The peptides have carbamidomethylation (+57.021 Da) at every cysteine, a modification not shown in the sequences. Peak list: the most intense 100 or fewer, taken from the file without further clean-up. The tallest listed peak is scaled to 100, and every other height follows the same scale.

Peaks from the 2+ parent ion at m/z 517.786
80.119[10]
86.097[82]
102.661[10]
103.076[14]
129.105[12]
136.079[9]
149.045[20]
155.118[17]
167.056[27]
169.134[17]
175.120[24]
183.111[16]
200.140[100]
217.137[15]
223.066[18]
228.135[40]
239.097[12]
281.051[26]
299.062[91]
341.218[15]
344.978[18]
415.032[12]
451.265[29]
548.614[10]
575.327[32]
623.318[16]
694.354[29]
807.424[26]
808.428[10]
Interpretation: NLLAGDYIR
Assignment confidence: firm
PTMs: none; Formula: C46H75N13O14; Share of listed intensity explained: 50%; Cleavages seen: 5 of 8; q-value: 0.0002; Species: Streptococcus pneumoniae; Neutral mass: 1033.557 Da; Stretches of unproven order: N1-L2, G5-D6, Y7-I8
What each peak is: 86.097 (immonium L/I), 136.079 (immonium Y), 175.120 (y1), 200.140 (a2), 228.135 (b2), 341.218 (b3), 451.265 (y3), 623.318 (y5), 694.354 (y6), 807.424 (y7), 808.428 (y7 M+1)

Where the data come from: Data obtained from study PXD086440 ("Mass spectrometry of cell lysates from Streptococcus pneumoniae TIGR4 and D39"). The study covers Streptococcus pneumoniae TIGR4 and Streptococcus pneumoniae D39. Experimental condition: strain: TIGR4; genotype: wild type; material: cell lysate; extract: size-exclusion fractions 4-5, >10 kDa, SDS-PAGE band. The proteins were cleaved with trypsin. Recorded on Q Exactive HF.